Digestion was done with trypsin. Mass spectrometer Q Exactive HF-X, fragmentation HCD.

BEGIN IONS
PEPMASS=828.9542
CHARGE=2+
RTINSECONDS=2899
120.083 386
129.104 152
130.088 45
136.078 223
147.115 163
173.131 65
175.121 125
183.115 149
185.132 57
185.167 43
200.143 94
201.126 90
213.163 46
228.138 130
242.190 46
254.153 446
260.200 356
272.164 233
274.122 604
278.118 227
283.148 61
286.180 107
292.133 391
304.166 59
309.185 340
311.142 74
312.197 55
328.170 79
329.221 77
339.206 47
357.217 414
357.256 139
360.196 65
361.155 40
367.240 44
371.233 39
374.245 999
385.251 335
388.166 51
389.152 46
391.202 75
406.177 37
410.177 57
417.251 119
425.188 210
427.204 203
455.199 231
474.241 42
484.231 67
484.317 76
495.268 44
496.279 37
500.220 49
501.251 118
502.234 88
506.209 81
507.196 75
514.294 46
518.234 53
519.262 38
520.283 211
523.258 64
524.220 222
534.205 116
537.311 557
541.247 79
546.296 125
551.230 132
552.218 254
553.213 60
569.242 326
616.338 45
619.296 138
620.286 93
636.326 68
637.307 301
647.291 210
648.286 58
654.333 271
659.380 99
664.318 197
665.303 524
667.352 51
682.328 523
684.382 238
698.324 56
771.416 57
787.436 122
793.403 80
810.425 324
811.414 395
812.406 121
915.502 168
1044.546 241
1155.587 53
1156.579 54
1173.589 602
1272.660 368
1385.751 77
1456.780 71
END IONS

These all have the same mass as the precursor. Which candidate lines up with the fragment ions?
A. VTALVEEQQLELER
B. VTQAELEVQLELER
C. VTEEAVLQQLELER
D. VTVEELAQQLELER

VTALVEEQQLELER, labeled A. Matched b and y ions by option: 16 for A, 8 for B, 9 for C and 9 for D.

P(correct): 99%
Ion assignments:
- 1173.589: y9
- 254.153: b3-H2O
- 1272.660: y10
- 385.251: b4
- 1044.546: y8
- 272.164: b3
- 915.502: y7
- 183.115: b2-H2O
- 357.256: a4
- 546.296: y4
- 175.121: y1
- 787.436: y6
- 417.251: y3
- 286.180: int(TAL)
- 659.380: y5
- 201.126: b2
- 1385.751: y11
- 484.317: b5
- 1456.780: y12
- 173.131: a2
- 304.166: y2
- 1155.587: y9-H2O
- 367.240: b4-H2O